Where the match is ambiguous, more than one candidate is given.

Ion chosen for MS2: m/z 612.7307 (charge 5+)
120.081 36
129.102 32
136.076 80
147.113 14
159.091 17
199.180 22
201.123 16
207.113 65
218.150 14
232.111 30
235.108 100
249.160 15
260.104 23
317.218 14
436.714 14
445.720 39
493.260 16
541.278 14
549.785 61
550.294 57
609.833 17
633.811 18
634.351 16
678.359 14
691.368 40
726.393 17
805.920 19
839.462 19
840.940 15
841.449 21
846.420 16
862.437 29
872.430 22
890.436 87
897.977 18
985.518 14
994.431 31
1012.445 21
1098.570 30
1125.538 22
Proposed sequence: C[Carbamidomethyl]VILRNIDNPALADIYTEHAHQVVVAK, fairly confident, 90%
Mods: carbamidomethylation on C1
Calculated mass: 3058.6022 Da
Intensity explained: 36%
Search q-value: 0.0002
Protein: WD repeat-containing protein 1 (WDR1, O75083)
Protein positions: 39-65
Measured neutral mass: 3058.617 Da
Residues the ladder does not order: C1-V2, I3-N9, P10-L12, A13-I15, T17-V24
Peak labels: 147.113 y1 +K; 218.150 y2 +A; 317.218 y3 +V; 609.833 y11^2+; 691.368 y12^2+ +Y; 840.940 y15^2+ +ADI; 260.104 b2 +C[Carbamidomethyl]V; 1098.570 b9; 549.785 b9^2+; 129.102 y1-18; 201.123 y2-17; 541.278 b9-17^2+; 232.111 a2; 136.076 immonium Y; 841.449 y15^2+ isotope

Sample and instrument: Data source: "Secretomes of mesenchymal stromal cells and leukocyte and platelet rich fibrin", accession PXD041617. Sample species: Homo sapiens. Sample conditions: material: L-PRF conditioned medium; extract: conditioned medium, 3 kDa ultrafiltration. Digest: trypsin. Instrument: LTQ Orbitrap Elite; fragmentation: HCD.